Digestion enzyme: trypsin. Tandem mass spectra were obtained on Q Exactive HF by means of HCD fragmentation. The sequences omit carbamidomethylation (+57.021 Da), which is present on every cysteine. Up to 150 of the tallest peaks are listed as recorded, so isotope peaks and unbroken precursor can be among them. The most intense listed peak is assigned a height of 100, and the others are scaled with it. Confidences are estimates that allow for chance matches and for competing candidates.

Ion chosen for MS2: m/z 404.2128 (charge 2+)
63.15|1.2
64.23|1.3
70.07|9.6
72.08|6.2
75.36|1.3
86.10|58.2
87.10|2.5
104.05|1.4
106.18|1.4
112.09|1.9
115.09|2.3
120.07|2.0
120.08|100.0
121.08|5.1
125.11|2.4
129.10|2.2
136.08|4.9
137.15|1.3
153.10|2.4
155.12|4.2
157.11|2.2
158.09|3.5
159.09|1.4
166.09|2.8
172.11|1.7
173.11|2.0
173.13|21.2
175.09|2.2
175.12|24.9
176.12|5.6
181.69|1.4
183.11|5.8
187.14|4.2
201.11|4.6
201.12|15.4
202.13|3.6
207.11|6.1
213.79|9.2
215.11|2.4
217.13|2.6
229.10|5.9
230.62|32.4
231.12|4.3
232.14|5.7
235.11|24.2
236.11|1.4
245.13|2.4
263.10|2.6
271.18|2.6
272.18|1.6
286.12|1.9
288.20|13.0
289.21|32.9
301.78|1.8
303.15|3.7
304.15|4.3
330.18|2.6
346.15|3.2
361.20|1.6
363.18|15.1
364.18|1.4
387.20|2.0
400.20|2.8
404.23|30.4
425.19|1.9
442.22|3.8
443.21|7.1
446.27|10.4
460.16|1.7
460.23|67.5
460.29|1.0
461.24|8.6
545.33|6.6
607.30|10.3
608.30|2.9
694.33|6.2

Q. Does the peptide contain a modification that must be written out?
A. No reportable modification.

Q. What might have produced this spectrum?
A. LSFPMGR (prob. 0.99)

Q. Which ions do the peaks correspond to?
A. 70.07 (imm P), 86.10 (imm L/I), 87.10 (imm L/I 13C), 104.05 (imm M), 112.09 (imm R-NH3), 120.08 (imm F), 121.08 (imm F 13C), 157.11 (y1-H2O), 158.09 (y1-NH3), 173.13 (a2), 175.12 (y1), 176.12 (y1 13C), 183.11 (b2-H2O), 201.11 (internal PM-CO), 201.12 (b2), 202.13 (b2 13C), 207.11 (internal SF-CO), 215.11 (y2-NH3), 217.13 (internal FP-CO), 229.10 (internal PM), 230.62 (y4++), 231.12 (y4++ 13C), 232.14 (y2), 235.11 (internal SF), 245.13 (internal FP), 286.12 (internal PMG), 304.15 (y5++), 330.18 (b3-H2O), 346.15 (y3-NH3), 363.18 (y3), 364.18 (y3 13C), 442.22 (y4-H2O), 443.21 (y4-NH3), 460.23 (y4), 461.24 (y4 13C), 607.30 (y5), 608.30 (y5 13C)